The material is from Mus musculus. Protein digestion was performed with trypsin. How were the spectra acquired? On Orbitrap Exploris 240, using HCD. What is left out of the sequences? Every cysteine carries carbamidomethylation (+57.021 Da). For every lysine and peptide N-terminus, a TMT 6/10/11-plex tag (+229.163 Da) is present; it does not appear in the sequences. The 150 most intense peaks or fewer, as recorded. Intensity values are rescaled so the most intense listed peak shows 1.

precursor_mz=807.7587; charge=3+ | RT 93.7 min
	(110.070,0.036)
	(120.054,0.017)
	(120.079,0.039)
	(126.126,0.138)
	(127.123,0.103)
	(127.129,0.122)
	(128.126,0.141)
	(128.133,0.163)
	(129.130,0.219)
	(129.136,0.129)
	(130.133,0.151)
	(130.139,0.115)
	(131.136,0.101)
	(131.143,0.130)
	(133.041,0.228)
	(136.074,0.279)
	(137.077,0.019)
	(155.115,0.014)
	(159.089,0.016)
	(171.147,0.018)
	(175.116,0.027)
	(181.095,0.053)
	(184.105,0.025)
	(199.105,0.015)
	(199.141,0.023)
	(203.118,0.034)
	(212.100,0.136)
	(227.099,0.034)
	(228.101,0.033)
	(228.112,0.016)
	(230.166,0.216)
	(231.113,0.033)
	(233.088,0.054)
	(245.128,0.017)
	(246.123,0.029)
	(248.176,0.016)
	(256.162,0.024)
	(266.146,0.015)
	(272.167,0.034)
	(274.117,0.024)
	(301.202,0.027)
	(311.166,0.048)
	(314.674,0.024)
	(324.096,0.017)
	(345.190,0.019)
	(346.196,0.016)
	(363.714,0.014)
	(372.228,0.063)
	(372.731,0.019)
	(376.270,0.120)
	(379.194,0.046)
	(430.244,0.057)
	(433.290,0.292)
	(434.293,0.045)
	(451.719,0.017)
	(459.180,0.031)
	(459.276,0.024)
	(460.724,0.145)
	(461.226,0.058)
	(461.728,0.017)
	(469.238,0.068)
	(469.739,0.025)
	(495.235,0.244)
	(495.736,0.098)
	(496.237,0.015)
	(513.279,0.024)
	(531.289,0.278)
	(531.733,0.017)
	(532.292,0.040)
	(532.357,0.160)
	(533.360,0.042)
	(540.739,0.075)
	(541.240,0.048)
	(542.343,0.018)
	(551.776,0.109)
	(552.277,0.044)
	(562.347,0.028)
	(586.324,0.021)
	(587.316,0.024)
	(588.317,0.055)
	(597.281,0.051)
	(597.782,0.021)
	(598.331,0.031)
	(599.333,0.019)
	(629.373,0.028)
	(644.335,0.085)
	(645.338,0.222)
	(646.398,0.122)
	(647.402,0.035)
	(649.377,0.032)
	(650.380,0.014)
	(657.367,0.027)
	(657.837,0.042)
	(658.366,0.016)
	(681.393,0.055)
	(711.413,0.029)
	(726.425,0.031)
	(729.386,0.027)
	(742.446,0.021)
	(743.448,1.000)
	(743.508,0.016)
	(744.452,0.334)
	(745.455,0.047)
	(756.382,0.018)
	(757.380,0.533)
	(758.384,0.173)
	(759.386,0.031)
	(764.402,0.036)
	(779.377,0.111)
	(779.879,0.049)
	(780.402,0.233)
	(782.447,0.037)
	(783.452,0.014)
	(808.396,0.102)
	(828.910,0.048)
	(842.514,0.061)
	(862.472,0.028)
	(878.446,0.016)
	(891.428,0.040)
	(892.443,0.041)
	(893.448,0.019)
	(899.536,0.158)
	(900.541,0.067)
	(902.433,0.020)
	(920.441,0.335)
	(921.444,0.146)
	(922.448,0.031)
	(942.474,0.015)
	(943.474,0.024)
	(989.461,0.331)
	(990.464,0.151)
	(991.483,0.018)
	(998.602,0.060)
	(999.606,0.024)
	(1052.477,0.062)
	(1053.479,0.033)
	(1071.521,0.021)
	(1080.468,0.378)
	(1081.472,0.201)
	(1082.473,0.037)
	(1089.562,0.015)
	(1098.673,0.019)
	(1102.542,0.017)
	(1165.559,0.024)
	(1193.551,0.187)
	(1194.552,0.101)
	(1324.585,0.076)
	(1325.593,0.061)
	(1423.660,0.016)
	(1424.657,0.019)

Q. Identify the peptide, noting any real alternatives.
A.
#1 AETPEYCIMVVGVPNVGK (very high, 99%)

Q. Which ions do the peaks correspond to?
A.
  126.126 reporter
  127.123 reporter
  127.129 reporter
  128.126 reporter
  128.133 reporter
  129.130 reporter
  129.136 reporter
  130.133 reporter
  130.139 reporter
  131.136 reporter
  131.143 reporter
  133.041 immonium C(cam)
  136.074 immonium Y
  137.077 immonium Y 13C
  171.147 internal VV-28
  181.095 internal TP-18
  184.105 internal PN-28
  199.105 internal TP
  199.141 internal VV
  203.118 internal MV-28
  212.100 internal PN
  227.099 internal PE
  230.166 intact tag
  231.113 internal MV
  245.128 internal IM
  246.123 internal CI-28
  256.162 internal VVG
  274.117 internal CI
  301.202 b(1)
  311.166 internal VPN
  324.096 internal YC
  363.714 y(5)-17^2+
  372.228 y(5)^2+
  372.731 y(5)^2+ 13C
  376.270 y(1)
  430.244 b(2)
  433.290 y(2)
  434.293 y(2) 13C
  513.279 b(3)-18
  531.289 b(3)
  532.292 b(3) 13C
  532.357 y(3)
  533.360 y(3) 13C
  629.373 y(4)-17
  646.398 y(4)
  647.402 y(4) 13C
  726.425 y(5)-17
  729.386 a(5)
  743.448 y(5)
  744.452 y(5) 13C
  745.455 y(5) 13C2
  757.380 b(5)
  758.384 b(5) 13C
  759.386 b(5) 13C2
  842.514 y(6)
  892.443 a(6)
  893.448 a(6) 13C
  899.536 y(7)
  900.541 y(7) 13C
  902.433 b(6)-18
  920.441 b(6)
  921.444 b(6) 13C
  922.448 b(6) 13C2
  998.602 y(8)
  999.606 y(8) 13C
  1052.477 a(7)
  1053.479 a(7) 13C
  1080.468 b(7)
  1081.472 b(7) 13C
  1082.473 b(7) 13C2
  1165.559 a(8)
  1193.551 b(8)
  1194.552 b(8) 13C
  1324.585 b(9)
  1325.593 b(9) 13C
  1423.660 b(10)
  1424.657 b(10) 13C

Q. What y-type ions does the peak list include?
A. y1, y2, y3, y4, y5, y6, y7 and y8.